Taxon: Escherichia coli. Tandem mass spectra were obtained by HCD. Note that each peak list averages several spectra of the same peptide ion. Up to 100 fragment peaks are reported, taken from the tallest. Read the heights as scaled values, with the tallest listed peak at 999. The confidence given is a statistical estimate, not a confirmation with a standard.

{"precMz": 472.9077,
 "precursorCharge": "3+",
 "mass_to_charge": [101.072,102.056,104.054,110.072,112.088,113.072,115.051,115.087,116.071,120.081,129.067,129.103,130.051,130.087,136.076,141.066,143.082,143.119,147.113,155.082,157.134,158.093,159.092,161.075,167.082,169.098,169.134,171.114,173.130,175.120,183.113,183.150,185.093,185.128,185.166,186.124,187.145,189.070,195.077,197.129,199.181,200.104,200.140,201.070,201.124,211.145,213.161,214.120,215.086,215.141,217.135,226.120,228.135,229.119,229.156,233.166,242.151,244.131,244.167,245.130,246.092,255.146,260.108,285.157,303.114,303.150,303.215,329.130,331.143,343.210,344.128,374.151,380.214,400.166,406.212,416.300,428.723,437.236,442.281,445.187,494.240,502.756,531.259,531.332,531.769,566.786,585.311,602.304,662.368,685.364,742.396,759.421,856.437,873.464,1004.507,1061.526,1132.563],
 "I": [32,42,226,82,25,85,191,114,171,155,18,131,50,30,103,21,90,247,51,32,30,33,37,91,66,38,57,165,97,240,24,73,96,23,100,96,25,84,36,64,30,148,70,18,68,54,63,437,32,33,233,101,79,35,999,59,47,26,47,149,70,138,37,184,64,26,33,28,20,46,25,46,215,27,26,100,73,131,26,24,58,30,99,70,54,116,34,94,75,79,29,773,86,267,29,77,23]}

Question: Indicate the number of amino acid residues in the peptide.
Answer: Residue count: 13.

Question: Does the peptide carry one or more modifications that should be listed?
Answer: Yes (carbamylation on the N-terminus).

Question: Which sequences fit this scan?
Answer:
  (carb)-AVAAGMNPMDLKR | 99%

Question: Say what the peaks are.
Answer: 175.120: y1 +R | 303.215: y2 +K | 416.300: y3 +L | 531.332: y4 +D | 662.368: y5 +M | 759.421: y6 +P | 380.214: y6++ | 873.464: y7 +N | 437.236: y7++ | 1004.507: y8 +M | 502.756: y8++ | 1061.526: y9 +G | 1132.563: y10 +A | 566.786: y10++ | 602.304: y11++ +A | 115.051: b1 +(carb)-A | 214.120: b2 +V | 285.157: b3 +A | 158.093: y1-NH3 | 200.140: y3-NH3++ | 742.396: y6-NH3 | 856.437: y7-NH3 | 428.723: y7-NH3++ | 494.240: y8-NH3++ | 186.124: a2 | 101.072: AG-CO internal | 115.087: AA-CO internal | 129.067: AG internal | 143.082: AA internal | 143.119: VA-CO internal | 161.075: GM-CO internal | 171.114: VA internal | 189.070: GM internal | 200.104: AAG internal | 201.124: DL-CO internal | 229.119: DL internal | 242.151: VAA internal | 246.092: MN internal | 260.108: AGM internal | 303.114: GMN internal | 331.143: AAGM internal | 344.128: PMD internal | 374.151: AGMN internal | 400.166: GMNP internal | 585.311: PMDLK internal | 104.054: immonium M | 112.088: immonium R-NH3